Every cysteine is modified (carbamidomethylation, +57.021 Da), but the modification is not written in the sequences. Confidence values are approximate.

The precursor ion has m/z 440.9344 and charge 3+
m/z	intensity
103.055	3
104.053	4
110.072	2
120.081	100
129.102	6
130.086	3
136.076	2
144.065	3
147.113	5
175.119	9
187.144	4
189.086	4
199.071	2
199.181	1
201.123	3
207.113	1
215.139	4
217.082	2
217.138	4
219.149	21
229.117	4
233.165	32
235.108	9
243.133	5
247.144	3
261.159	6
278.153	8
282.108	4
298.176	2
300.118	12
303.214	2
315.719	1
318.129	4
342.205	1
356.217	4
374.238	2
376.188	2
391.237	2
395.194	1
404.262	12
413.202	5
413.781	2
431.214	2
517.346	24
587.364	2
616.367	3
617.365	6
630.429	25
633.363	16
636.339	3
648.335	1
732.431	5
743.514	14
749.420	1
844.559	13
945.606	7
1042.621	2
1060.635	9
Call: FIDTTLLITKR
P(correct): 0.99
Alternatives: none
Matched intensity: 69%; Backbone bonds with an ion: 10 of 10; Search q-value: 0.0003; Source protein: Mitochondrial import inner membrane translocase subunit (NEMVEDRAFT_v1g154974, A7RVQ3); Protein positions: 62-72; Protein's organism: Nematostella vectensis; Measured neutral mass: 1319.781 Da; Order not fixed by the main ion series: none
Peak annotations: imm(F) (120.081), y1 (175.119), int(TL-CO) (187.144), int(DT-CO) (189.086), int(DT-H2O) (199.071), int(ID-CO) (201.123), int(TL) (215.139), int(DT) (217.082), int(ID) (229.117), a2 (233.165), b2 (261.159), int(DTT-H2O) (300.118), y2 (303.214), y5(2+) (315.719), int(DTT) (318.129), b3 (376.188), y3 (404.262), y7-H2O(2+) (413.781), int(IDTT) (431.214), y4 (517.346), y10(2+) (587.364), y5 (630.429), y6 (743.514), y7 (844.559), y8 (945.606), y9-H2O (1042.621), y9 (1060.635)

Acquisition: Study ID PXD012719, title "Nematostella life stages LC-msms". organism=Nematostella vectensis. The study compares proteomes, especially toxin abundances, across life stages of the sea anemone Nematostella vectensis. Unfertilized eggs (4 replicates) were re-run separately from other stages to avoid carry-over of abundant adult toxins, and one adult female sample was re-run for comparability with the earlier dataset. Proteolytic enzyme: trypsin. Spectra were acquired on Q Exactive. Peaks come from MaxQuant's processed lists, in which most multiply charged fragments are given as 1+.